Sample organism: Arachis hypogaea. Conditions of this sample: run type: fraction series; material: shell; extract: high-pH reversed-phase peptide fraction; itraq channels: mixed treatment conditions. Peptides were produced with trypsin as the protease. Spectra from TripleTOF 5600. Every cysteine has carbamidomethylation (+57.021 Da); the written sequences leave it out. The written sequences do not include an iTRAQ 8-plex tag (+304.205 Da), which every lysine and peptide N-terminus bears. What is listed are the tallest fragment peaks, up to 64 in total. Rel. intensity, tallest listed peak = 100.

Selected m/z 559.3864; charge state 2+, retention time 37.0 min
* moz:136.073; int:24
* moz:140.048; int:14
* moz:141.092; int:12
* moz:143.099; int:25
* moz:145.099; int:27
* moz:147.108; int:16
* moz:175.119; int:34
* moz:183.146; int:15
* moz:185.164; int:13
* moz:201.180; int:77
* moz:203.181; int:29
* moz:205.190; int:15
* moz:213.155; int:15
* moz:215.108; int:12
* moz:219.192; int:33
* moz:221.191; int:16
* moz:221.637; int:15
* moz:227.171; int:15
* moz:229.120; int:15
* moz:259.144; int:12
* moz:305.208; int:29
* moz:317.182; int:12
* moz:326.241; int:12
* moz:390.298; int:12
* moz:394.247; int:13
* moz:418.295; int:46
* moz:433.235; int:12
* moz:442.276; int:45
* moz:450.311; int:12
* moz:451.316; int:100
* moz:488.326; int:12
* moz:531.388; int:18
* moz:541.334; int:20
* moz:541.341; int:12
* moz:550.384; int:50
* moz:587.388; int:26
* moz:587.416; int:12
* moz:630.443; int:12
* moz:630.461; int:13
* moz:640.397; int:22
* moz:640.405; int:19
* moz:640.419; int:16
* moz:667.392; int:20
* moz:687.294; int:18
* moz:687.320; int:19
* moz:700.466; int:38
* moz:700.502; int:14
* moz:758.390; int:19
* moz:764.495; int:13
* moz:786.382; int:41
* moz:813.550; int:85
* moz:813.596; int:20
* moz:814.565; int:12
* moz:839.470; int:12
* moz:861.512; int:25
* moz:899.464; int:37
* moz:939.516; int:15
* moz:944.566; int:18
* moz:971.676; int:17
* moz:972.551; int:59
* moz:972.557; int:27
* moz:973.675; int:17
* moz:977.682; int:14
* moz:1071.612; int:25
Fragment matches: prec-18^2 = 550.384, b1 = 418.295, y6 = 700.466, y1 = 175.119, y5 = 587.388, b2 = 531.388, b3 = 630.443, y2-17 = 259.144, a1 = 390.298, y4 = 488.326
Possible sequences:
* LIVVLTR: probable, 85%
Formula: C45[13C]7H96N13[15N]O12 | Theoretical neutral mass: 1116.7537 Da | Cleavages seen: 4 of 6 | Order not shown by the fragments: V4-T6